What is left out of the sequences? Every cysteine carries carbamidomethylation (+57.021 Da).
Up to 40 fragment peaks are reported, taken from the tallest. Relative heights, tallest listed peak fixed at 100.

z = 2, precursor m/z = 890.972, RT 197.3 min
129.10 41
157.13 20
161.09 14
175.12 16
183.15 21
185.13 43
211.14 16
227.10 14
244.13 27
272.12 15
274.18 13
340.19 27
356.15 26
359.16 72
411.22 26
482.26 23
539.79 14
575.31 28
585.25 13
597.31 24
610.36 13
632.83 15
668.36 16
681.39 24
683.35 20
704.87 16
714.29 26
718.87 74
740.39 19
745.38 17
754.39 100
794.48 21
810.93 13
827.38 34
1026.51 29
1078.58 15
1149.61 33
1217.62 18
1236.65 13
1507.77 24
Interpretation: SGVDPEELKAPIEAALAA, 0.99
PTMs: none; Matched intensity: 71%; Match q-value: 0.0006; Stretches of unproven order: S1-V3, P5-E6, K9-A10, P11-I12
Fragment assignments: 157.13 is AL-CO internal; 161.09 is y2; 183.15 is PI-CO internal; 185.13 is AL internal; 211.14 is PI internal; 227.10 is PE internal; 244.13 is b3; 272.12 is GVD internal; 274.18 is y3; 340.19 is PIE internal; 356.15 is PEE internal; 359.16 is b4; 411.22 is APIE internal; 482.26 is PIEAA internal; 585.25 is b6; 668.36 is PEELKA internal; 683.35 is b13++; 714.29 is b7; 718.87 is b14++; 745.38 is b15-H2O++; 754.39 is b15++; 810.93 is b16++; 827.38 is b8; 1026.51 is b10; 1236.65 is b12; 1507.77 is b15

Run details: Sample details: organism: Synechococcus; treatment: cyanophage infection. The digest was prepared with trypsin. Spectra were acquired by HCD fragmentation; the instrument was Q Exactive.